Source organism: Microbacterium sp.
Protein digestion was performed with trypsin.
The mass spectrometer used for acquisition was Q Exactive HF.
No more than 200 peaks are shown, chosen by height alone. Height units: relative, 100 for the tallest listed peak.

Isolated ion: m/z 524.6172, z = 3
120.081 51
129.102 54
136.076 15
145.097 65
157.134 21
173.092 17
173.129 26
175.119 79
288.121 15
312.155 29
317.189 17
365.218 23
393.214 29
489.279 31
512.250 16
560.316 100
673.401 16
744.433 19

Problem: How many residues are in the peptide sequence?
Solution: A total of 17 residues.

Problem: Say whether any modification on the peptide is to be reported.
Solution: No modification to report.

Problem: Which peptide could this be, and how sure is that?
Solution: {"TADAIAEGVAIATAAAR": "99%"}

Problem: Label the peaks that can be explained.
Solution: 560.316 is y6 | 175.119 is y1 | 145.097 is a2 | 489.279 is y5 | 744.433 is y8 | 173.092 is b2 | 673.401 is y7 | 288.121 is b3

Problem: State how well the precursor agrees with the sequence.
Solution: Theory gives m/z 524.6178; the error is then -1.1 ppm.

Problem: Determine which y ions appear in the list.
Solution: y1, y5, y6, y7 and y8.

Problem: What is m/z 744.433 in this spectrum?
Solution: m/z 744.433 corresponds to y8, i.e. the last 8 residues (AIATAAAR), charge 1+.

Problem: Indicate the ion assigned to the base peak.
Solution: That peak, m/z 560.316, is y6: the last 6 residues (ATAAAR), charge 1+.